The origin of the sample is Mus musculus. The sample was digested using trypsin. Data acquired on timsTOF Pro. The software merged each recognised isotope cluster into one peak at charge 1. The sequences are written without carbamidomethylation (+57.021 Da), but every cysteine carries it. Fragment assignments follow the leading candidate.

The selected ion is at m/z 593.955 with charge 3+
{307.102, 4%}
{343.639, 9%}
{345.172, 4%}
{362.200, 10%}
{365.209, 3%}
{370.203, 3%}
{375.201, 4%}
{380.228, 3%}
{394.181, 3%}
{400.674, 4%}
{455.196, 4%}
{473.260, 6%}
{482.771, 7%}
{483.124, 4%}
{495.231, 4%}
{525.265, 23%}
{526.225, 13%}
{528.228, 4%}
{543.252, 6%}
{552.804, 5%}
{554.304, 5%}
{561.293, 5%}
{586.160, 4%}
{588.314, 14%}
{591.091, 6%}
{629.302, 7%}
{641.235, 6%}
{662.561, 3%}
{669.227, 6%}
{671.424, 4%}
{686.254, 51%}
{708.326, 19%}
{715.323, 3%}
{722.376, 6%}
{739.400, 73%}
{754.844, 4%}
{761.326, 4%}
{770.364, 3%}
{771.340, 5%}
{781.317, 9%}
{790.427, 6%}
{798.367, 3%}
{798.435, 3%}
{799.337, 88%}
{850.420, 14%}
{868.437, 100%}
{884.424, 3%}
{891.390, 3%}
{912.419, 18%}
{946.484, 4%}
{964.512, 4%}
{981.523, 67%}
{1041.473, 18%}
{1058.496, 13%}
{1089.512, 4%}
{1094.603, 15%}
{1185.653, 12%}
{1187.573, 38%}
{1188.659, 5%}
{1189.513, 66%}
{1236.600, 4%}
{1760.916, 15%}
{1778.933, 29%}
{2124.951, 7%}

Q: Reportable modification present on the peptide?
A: Reportable modification: yes; hydroxyisobutyrylation on K11.

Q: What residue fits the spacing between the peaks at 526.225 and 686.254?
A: The gap equals 160.029 and corresponds to cysteine (C) with carbamidomethylation, which has a residue mass of 160.031.

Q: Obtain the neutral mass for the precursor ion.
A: Applying (m/z − 1.00728) × 3 yields 1778.843 Da.

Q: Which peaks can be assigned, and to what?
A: 362.200 y3 | 525.265 y4 | 739.400 y5 | 370.203 y5^2+ | 868.437 y6 | 981.523 y7 | 1094.603 y8 | 526.225 b6 | 686.254 b7 | 799.337 b8 | 912.419 b9 | 1041.473 b10 | 345.172 y3-NH3 | 722.376 y5-NH3 | 850.420 y6-H2O | 669.227 b7-NH3 | 781.317 b8-H2O | 771.340 a8 | 884.424 a9

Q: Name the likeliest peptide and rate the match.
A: NPADGACLLEK[+86.0368]YSQK (prob. 90%)

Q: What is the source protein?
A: Ester hydrolase C11orf54 homolog (Q91V76), residues 134 to 148 (not unique: other genes encoding it, 1).